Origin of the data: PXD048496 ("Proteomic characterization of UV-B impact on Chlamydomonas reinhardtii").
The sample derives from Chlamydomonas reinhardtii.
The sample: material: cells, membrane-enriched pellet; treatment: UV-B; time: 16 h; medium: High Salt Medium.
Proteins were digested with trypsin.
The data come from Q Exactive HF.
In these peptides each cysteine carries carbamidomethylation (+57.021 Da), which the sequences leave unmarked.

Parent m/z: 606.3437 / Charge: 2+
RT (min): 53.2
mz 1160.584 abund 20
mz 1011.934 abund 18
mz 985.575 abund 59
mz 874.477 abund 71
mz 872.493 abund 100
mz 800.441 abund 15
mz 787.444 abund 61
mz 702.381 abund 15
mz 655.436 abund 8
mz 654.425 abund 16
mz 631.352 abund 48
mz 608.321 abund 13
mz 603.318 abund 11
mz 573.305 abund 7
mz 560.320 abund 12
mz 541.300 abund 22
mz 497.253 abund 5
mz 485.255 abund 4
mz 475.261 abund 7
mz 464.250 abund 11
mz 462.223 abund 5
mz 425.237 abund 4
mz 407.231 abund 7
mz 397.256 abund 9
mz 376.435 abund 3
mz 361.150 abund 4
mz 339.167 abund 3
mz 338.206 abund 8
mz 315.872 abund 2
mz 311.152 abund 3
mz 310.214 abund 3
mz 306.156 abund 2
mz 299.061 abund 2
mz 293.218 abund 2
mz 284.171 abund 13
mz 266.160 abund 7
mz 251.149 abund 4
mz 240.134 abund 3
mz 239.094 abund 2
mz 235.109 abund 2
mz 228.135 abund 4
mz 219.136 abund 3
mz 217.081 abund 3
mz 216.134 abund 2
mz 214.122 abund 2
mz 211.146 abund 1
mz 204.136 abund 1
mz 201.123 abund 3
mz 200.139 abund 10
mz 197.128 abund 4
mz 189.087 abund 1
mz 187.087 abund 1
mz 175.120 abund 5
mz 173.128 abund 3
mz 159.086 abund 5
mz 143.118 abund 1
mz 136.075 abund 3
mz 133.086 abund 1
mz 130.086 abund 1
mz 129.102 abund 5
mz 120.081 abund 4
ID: [-17.0265]-QILSGVAYLHK - near certain, 99%
Formula: C57H90N14O15 | Theoretical neutral mass: 1210.6710 Da | Precursor mass error: +1.5 ppm | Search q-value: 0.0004 | From protein: Protein kinase domain-containing protein (CHLRE_10g457700v5, A0A2K3DBM5) | Residues: 132-142 | Organism: Chlamydomonas reinhardtii
Assigned peaks:
874.477,y8+
787.444,y7+
631.352,y5+
284.171,y2+
560.320,y4+
464.250,b5-H2O+
397.256,y3+
338.206,b3+
407.231,b4-H2O+
266.160,y2-H2O+
129.102,y1-H2O+
425.237,b4+
197.128,a2+
310.214,a3+
136.075,Imm-Y
130.086,y1-NH3+
Probably co-isolated: NILGLVQGATAR/2 at m/z 606.86, with y1+ 175.120, b2+ 228.135, y5+ 475.261, y6+ 603.318, y9+ 872.493, y10+ 985.575